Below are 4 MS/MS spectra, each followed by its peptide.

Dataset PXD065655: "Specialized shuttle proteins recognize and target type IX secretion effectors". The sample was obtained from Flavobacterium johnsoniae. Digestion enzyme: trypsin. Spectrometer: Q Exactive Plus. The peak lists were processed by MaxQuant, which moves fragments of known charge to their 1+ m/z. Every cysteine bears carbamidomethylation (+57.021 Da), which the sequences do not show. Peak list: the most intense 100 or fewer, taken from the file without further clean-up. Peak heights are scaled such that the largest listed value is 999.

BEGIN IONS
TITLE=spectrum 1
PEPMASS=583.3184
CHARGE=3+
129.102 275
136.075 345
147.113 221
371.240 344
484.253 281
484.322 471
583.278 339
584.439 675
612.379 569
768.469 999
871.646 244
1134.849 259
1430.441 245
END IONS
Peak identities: imm(Y) 136.075 | y(3) 371.240 | y(4) 484.322 | y(5) 612.379 | y(7) 768.469
Top hit: YNIM[+15.9949]SEILGVQIPVR, 0.90

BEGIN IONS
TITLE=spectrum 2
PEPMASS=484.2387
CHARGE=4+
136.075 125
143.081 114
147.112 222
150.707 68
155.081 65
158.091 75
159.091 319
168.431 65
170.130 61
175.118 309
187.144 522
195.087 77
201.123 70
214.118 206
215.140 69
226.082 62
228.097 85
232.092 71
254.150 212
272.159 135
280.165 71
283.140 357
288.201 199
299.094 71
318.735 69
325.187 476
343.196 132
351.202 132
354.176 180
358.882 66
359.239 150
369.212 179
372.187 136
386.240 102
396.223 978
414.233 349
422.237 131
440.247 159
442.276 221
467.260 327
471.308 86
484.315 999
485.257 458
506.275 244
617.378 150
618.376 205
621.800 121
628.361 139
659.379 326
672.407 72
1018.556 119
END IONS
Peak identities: y(1)-NH3 158.091 | imm(W) 159.091 | y(1) 175.118 | a(2) 187.144 | b(2) 215.140 | b(3)-H2O 254.150 | b(3) 272.159 | y(2) 288.201 | internal GPAV 325.187 | y(3) 359.239 | y(4)-CH4SO 442.276 | y(4) 506.275 | b(12)²⁺ 621.800
Top hit: TIGHHGPAVENEWM[+15.9949]ALR, 0.90

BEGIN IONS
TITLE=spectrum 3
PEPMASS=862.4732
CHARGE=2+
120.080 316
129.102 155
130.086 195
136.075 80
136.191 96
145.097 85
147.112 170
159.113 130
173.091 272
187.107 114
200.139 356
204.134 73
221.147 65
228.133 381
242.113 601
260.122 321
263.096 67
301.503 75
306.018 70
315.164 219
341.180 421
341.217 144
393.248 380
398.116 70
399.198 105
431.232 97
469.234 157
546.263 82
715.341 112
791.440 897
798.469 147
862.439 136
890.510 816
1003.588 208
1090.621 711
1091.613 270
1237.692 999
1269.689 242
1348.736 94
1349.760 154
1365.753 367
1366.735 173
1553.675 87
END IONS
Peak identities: imm(F) 120.080 | y(1)-H2O 129.102 | y(1)-NH3 130.086 | a(2) 145.097 | y(1) 147.112 | internal SV-CO 159.113 | b(2) 173.091 | internal SV 187.107 | internal VQ-CO 200.139 | internal VQ 228.133 | b(3)-H2O 242.113 | b(3) 260.122 | internal SVQ 315.164 | b(4)-H2O 341.180 | y(3) 393.248 | internal GNNI 399.198 | b(5)-H2O 469.234 | y(7) 791.440 | y(8) 890.510 | y(9) 1003.588 | y(10) 1090.621 | y(11) 1237.692 | y(12)-NH3 1348.736 | y(12) 1365.753
Top hit: TASVQFSIVGNNIFVK, 0.99

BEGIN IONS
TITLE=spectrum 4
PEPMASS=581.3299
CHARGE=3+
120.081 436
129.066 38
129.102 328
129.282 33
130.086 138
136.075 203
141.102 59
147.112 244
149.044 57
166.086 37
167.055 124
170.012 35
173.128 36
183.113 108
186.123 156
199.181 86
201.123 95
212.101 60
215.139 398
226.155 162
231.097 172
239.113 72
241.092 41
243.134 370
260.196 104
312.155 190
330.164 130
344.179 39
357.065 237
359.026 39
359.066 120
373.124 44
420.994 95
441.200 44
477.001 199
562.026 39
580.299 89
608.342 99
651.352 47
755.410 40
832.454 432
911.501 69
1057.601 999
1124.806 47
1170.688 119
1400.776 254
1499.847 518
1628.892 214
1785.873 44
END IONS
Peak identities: imm(F) 120.081 | y(1)-H2O 129.102 | y(1)-NH3 130.086 | y(1) 147.112 | internal VT-CO 173.128 | internal VT-H2O 183.113 | internal VT 201.123 | a(2) 215.139 | internal PK 226.155 | internal TE 231.097 | b(2) 243.134 | y(2) 260.196 | internal EVT-H2O 312.155 | internal EVT 330.164 | internal TEL 344.179 | y(7) 832.454 | y(9) 1057.601 | y(10) 1170.688 | y(12) 1400.776 | y(13) 1499.847 | y(14) 1628.892
Top hit: IEVTELPKPAQEFLK, 0.99